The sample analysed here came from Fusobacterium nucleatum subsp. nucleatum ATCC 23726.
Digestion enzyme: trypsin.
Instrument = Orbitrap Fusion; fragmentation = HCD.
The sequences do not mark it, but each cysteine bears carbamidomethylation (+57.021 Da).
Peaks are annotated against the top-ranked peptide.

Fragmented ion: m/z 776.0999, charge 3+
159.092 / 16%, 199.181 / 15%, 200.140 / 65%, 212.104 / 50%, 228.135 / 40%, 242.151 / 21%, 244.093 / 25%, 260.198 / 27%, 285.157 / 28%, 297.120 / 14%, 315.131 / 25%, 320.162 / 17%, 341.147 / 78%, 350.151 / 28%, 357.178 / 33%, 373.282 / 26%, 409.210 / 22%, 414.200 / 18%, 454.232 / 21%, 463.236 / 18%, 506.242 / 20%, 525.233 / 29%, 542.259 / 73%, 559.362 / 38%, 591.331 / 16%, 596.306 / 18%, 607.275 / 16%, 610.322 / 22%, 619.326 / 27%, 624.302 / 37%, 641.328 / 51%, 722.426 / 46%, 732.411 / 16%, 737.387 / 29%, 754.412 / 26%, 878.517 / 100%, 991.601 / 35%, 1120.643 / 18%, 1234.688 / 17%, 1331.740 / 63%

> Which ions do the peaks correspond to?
{"y2": 260.198, "y3": 373.282, "y4": 559.362, "y5": 722.426, "y7": 878.517, "y8": 991.601, "y9": 1120.643, "y10": 1234.688, "y11": 1331.740, "b2": 228.135, "b3": 357.178, "b5": 542.259, "b6": 641.328, "b7": 754.412, "b5-NH3": 525.233, "b6-NH3": 624.302, "b7-NH3": 737.387, "a2": 200.140, "internal-PN": 212.104, "internal-LQ": 242.151, "internal-EN": 244.093, "internal-NAV": 285.157, "internal-ENA-H2O": 297.120, "internal-ENA": 315.131, "internal-GVY": 320.162, "internal-PNE": 341.147, "internal-YW": 350.151, "internal-ENAV": 414.200, "internal-PNEI": 454.232, "internal-YWL": 463.236, "internal-GVYW": 506.242, "internal-PNEIGV": 610.322, "W immonium": 159.092}

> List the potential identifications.
NLENAVILQPNEIGVYWLLK
Est. probability: 99%
Other contenders: none in contention